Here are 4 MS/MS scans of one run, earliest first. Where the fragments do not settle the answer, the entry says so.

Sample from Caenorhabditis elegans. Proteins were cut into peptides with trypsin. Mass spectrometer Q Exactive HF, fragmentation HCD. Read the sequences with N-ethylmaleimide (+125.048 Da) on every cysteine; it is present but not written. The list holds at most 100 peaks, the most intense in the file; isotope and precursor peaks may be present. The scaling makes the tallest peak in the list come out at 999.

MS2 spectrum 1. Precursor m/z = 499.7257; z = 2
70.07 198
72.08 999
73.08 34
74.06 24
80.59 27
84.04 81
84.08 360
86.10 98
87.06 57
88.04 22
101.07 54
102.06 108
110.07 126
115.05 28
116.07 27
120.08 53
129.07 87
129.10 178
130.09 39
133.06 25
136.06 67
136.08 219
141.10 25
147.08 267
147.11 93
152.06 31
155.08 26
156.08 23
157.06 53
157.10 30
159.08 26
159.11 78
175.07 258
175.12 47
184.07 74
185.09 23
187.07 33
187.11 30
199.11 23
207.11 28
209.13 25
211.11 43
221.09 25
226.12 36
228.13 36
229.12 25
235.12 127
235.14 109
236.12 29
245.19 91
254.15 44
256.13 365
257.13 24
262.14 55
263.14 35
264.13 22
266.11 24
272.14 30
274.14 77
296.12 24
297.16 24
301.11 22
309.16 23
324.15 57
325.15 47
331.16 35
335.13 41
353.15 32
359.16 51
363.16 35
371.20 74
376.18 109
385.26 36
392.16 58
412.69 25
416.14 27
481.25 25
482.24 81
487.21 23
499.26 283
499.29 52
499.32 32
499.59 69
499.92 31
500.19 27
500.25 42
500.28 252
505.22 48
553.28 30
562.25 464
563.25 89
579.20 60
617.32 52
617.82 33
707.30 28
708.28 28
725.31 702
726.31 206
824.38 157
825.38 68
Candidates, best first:
* SSVYGENDK, probability 0.99
Modifications: none
Molecular formula: C41H63N11O18
Explained intensity: 64%
Organism: Caenorhabditis elegans
Peak labels: y(1) (147.11), y(2) (262.14), y(3) (376.18), y(4) (505.22), y(5) (562.25), y(6) (725.31), y(6)++ (363.16), y(7) (824.38), y(7)++ (412.69), b(2) (175.07), b(3) (274.14), y(1)-H2O (129.10), y(1)-NH3 (130.09), y(3)-NH3 (359.16), y(4)-H2O (487.21), y(6)-H2O (707.30), y(6)-NH3 (708.28), b(2)-H2O (157.06), b(3)-H2O (256.13), a(2) (147.08), internal GE-CO (159.08), internal SV-CO (159.11), internal GE (187.07), internal SV (187.11), internal YG (221.09), internal VY-CO (235.14), internal VY (263.14), internal GEN (301.11), internal GEND (416.14), imm(V) (72.08), imm(E-H2O) (84.04), imm(K-NH3) (84.08), imm(N) (87.06), imm(D) (88.04), imm(E) (102.06), imm(Y) (136.08), imm(V) isotope (73.08), b(3)-H2O isotope (257.13), y(5) isotope (563.25), y(6) isotope (726.31), y(7) isotope (825.38)

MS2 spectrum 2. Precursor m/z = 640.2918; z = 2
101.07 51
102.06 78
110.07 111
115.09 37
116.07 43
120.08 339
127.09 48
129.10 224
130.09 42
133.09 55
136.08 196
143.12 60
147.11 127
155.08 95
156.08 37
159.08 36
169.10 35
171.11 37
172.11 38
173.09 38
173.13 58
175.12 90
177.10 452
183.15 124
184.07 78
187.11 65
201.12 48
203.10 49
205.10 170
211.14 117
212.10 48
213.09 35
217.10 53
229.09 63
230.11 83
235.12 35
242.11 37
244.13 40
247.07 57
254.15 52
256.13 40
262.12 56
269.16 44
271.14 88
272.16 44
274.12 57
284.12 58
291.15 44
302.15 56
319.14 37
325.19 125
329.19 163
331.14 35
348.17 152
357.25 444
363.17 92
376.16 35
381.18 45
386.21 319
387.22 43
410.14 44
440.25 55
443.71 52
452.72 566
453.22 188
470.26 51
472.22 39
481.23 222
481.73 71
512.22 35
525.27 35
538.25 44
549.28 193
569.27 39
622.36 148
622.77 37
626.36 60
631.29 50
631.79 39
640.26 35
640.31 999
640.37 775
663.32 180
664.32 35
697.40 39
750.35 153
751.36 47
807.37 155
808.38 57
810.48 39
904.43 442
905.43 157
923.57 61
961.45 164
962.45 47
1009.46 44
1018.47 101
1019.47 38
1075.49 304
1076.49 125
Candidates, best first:
* GFGGGPGSNYGPGR, probability 0.99
Modifications: none
Molecular formula: C55H78N18O18
Explained intensity: 51%
Organism: Caenorhabditis elegans
Peak labels: y(1) (175.12), y(3) (329.19), y(4) (386.21), y(5) (549.28), y(6) (663.32), y(7) (750.35), y(8) (807.37), y(9) (904.43), y(9)++ (452.72), y(10) (961.45), y(10)++ (481.23), y(11) (1018.47), y(12) (1075.49), y(12)++ (538.25), b(2) (205.10), b(3) (262.12), b(4) (319.14), b(5) (376.16), y(9)-H2O++ (443.71), y(10)-H2O++ (472.22), b(7)-H2O (512.22), a(2) (177.10), a(4) (291.15), a(5) (348.17), prec-H2O++ (631.29), internal GP-CO (127.09), internal GP (155.08), internal GGP (212.10), internal PGS (242.11), imm(F) (120.08), imm(Y) (136.08), y(4) isotope (387.22), y(9)++ isotope (453.22), y(10)++ isotope (481.73), prec-H2O++ isotope (631.79), y(6) isotope (664.32), y(7) isotope (751.36), y(8) isotope (808.38), y(9) isotope (905.43), y(10) isotope (962.45), y(11) isotope (1019.47), y(12) isotope (1076.49)

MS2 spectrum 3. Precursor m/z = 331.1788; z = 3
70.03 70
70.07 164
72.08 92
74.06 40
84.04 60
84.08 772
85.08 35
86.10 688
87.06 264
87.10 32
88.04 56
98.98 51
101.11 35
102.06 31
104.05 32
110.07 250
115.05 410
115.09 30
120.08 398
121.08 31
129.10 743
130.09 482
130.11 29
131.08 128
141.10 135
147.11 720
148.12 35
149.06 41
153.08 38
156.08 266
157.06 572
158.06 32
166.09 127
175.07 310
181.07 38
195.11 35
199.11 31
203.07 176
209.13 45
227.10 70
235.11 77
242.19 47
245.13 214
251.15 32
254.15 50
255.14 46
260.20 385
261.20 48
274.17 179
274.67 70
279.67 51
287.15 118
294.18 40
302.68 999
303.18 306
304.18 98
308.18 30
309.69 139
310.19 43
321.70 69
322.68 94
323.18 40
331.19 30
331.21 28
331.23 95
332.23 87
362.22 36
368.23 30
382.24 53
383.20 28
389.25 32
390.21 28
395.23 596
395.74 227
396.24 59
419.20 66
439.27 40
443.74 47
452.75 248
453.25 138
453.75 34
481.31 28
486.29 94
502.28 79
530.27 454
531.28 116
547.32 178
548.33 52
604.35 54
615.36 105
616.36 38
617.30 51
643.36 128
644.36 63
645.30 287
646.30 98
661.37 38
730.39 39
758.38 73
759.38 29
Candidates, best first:
* SDFRPELK, probability 0.99
Modifications: none
Molecular formula: C44H70N12O14
Explained intensity: 51%
Organism: Caenorhabditis elegans
Peak labels: y(1) (147.11), y(1)++ (74.06), y(2) (260.20), y(4) (486.29), y(5)++ (321.70), y(6)++ (395.23), y(7)++ (452.75), b(2) (203.07), y(1)-H2O (129.10), y(1)-NH3 (130.09), y(2)-H2O (242.19), y(7)-H2O++ (443.74), a(2) (175.07), internal RPE (383.20), internal DFR (419.20), internal FRPE (530.27), imm(P) (70.07), imm(E-H2O) (84.04), imm(K-NH3) (84.08), imm(L/I) (86.10), imm(D) (88.04), imm(K) (101.11), imm(E) (102.06), imm(F) (120.08), imm(K-NH3) isotope (85.08), imm(L/I) isotope (87.10), imm(F) isotope (121.08), y(1)-H2O isotope (130.11), y(1) isotope (148.12), y(2) isotope (261.20), y(6)++ isotope (395.74), y(6)++ 2nd isotope (396.24), y(7)++ isotope (453.25), y(7)++ 2nd isotope (453.75), internal FRPE isotope (531.28)

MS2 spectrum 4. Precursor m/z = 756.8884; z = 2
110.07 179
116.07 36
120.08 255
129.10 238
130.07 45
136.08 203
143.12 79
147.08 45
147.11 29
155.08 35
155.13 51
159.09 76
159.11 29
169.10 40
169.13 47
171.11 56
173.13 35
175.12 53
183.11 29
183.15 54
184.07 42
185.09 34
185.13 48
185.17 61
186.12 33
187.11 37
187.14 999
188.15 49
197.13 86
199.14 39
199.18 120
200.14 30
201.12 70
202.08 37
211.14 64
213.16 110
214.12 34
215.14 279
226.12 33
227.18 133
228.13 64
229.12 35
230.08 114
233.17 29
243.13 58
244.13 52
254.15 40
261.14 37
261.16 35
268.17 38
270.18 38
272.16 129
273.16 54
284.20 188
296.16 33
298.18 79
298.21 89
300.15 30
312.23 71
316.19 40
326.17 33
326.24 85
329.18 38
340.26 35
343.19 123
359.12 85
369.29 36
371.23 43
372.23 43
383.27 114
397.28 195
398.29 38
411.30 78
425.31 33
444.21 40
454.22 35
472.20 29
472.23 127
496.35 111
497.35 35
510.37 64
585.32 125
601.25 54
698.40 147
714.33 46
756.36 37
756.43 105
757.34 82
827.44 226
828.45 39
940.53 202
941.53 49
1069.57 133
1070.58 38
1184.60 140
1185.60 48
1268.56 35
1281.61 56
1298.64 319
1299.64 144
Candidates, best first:
* TLNDELELIEGMK(+8.01), probability 0.50
* TLNDELEIIEGMK(+8.01), probability 0.50
Peak labels, assuming the first: y(1) (155.13), y(3) (343.19), y(4) (472.23), y(5) (585.32), y(6) (698.40), y(7) (827.44), y(8) (940.53), y(9) (1069.57), y(10) (1184.60), y(11) (1298.64), b(2) (215.14), b(3) (329.18), b(4) (444.21), y(4)-H2O (454.22), y(11)-NH3 (1281.61), b(2)-H2O (197.13), a(2) (187.14), internal IEG (300.15), internal NDE (359.12), internal LNDE (472.20), a(2) isotope (188.15), y(7) isotope (828.45), y(8) isotope (941.53), y(9) isotope (1070.58), y(10) isotope (1185.60), y(11) isotope (1299.64)